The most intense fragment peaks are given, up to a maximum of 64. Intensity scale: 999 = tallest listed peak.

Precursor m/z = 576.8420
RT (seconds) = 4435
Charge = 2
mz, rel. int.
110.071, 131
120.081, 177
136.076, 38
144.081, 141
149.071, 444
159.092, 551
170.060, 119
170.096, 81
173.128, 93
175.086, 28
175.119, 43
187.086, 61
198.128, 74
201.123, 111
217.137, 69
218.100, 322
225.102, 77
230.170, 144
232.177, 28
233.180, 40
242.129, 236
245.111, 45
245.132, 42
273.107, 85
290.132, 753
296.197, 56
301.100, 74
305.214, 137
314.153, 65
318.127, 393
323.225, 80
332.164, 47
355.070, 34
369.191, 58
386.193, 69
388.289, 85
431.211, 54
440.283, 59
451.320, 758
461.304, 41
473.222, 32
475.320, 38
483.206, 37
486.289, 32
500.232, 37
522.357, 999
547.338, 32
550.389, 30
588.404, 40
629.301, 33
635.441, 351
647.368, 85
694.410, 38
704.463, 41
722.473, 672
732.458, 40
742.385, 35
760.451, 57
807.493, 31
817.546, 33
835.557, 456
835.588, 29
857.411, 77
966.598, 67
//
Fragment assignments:
  451.32 y(1) +K(tmtpro)
  522.36 y(2) +A
  635.44 y(3) +L
  722.47 y(4) +S
  835.56 y(5) +L
  966.60 y(6) +M
  318.13 b(2) +WM
  431.21 b(3) +L
  704.46 y(4)-H2O
  817.55 y(5)-H2O
  500.23 b(4)-H2O
  290.13 a(2)
  173.13 int. LS-CO
  201.12 int. LS
  217.14 int. ML-CO
  245.13 int. ML
  314.15 int. MLS-H2O
  332.16 int. MLS
  159.09 W immonium
  305.21 intact tag
Plausible peptides:
1. WMLSLAK(tmtpro) - secure, 99%
Modified residues: a TMTpro tag on K7 | Molecular formula: C48[13C]7H90N10[15N]2O12S | Calculated monoisotopic mass: 1151.6697 Da | Cleavages seen: 6 of 6 | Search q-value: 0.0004

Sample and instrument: Taxon: Rattus norvegicus. Sample conditions: material: hippocampus; time: young adult (8 weeks old at start); tmt mix: ethanol gavage and water gavage rats; fraction: 18. Enzymatic digestion was performed using trypsin. The data come from Q Exactive HF.